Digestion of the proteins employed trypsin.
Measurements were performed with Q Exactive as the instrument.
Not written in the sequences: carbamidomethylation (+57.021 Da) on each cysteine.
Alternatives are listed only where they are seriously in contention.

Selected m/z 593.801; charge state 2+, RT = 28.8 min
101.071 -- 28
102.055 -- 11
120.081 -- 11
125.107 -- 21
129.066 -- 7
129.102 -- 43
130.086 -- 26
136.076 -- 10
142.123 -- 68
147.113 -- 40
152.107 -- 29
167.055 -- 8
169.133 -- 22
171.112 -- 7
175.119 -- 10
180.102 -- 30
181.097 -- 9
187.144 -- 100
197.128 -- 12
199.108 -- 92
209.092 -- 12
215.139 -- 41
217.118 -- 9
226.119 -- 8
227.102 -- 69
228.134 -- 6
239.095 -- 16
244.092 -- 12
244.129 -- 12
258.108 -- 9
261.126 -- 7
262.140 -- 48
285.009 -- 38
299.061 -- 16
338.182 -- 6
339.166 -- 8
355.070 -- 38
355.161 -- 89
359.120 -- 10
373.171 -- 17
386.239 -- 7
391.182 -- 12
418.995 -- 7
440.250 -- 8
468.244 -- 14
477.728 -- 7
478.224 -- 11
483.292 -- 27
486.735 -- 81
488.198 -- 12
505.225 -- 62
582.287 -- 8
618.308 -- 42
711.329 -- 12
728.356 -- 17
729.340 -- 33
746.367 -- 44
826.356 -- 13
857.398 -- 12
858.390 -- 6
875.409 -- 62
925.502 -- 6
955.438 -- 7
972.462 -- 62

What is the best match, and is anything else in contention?
  LTPEQINEDK (99%)

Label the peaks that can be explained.
147.113,y1
262.140,y2
391.182,y3
505.225,y4
618.308,y5
746.367,y6
875.409,y7
972.462,y8
486.735,y8^2
215.139,b2
129.102,y1-H2O
130.086,y1-NH3
244.129,y2-H2O
373.171,y3-H2O
488.198,y4-NH3
728.356,y6-H2O
729.340,y6-NH3
857.398,y7-H2O
858.390,y7-NH3
955.438,y8-NH3
477.728,y8-H2O^2
478.224,y8-NH3^2
197.128,b2-H2O
187.144,a2
171.112,internal TP-CO
181.097,internal TP-H2O
199.108,internal TP
209.092,internal PE-H2O
227.102,internal PE
228.134,internal IN
244.092,internal NE
258.108,internal EQ
355.161,internal PEQ
359.120,internal NED
468.244,internal PEQI
582.287,internal PEQIN
711.329,internal PEQINE
101.071,immonium Q
102.055,immonium E